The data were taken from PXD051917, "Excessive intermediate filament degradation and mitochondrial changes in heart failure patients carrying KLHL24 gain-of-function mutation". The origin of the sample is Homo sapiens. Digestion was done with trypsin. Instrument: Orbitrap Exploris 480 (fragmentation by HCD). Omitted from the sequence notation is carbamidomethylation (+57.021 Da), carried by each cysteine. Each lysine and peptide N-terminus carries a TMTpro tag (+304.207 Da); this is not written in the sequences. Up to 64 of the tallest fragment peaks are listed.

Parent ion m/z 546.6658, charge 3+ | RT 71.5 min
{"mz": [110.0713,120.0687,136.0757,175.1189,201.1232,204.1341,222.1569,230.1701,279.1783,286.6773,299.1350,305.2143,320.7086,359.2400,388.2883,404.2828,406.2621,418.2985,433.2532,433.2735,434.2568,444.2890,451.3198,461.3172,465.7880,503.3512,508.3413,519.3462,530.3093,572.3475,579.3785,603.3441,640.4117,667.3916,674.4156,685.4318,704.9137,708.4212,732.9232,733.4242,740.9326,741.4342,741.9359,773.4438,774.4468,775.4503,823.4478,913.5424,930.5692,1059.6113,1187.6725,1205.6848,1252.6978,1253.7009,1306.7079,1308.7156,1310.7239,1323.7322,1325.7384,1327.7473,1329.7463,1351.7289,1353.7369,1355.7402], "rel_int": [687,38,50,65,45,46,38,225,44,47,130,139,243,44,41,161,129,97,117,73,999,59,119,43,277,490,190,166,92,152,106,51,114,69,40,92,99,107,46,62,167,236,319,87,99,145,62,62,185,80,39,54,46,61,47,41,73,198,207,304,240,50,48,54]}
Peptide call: RQILDEAGK [99%]
PTMs: only the fixed ones
Chemical formula: C59[13C]14H126N16[15N]4O21
Error: -0.1 ppm
Explained intensity: 21%
Backbone bonds with an ion: 6 of 8
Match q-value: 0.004
Protein's organism: Homo sapiens
Precursor neutral mass: 1636.976 Da
Ions assigned:
b5^2: 465.7880
y2: 508.3413
b5: 930.5692
b2-17: 572.3475
intact tag: 305.2143
y1: 451.3198
y4: 708.4212
y3: 579.3785
b3-17: 685.4318
b6^2: 530.3093
b6: 1059.6113
y5: 823.4478
b5-17: 913.5424
b2-17^2: 286.6773
b1: 461.3172
b8: 1187.6725